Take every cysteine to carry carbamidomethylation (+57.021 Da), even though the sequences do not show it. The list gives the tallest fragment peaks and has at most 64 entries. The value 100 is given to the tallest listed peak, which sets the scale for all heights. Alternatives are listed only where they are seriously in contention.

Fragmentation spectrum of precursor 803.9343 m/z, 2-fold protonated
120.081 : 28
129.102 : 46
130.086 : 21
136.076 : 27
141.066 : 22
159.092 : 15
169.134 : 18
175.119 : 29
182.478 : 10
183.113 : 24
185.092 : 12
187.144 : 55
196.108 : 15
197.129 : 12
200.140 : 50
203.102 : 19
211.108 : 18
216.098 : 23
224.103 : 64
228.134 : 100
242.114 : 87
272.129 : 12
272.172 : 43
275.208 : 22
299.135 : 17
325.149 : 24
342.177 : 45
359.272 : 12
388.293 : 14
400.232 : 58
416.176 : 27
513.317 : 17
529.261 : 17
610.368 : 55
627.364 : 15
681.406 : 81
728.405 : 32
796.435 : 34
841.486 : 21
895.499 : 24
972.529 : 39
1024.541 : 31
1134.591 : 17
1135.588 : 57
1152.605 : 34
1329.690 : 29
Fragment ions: 175.119 (y1+ +R) | 272.172 (y2+ +P) | 513.317 (y4+ +QL) | 610.368 (y5+ +P) | 681.406 (y6+ +A) | 796.435 (y7+ +D) | 895.499 (y8+ +V) | 1024.541 (y9+ +E) | 1152.605 (y10+ +Q) | 228.134 (b2+ +NL) | 342.177 (b3+ +N) | 1134.591 (y10-H2O+) | 211.108 (b2-NH3+) | 325.149 (b3-NH3+) | 200.140 (a2+)
Assignment: NLNIQEVDAPQLPR
Certainty: 99%
Modifications: none
Monoisotopic mass: 1605.8475 Da
Bond coverage: 11 of 13

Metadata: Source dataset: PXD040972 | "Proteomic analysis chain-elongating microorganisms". Conditions of this sample: organism: Clostridium kluyveri-dominated enrichment culture; material: cell pellet; medium: mineral medium. Digestion was done with trypsin. Data were collected with HCD fragmentation on Q Exactive.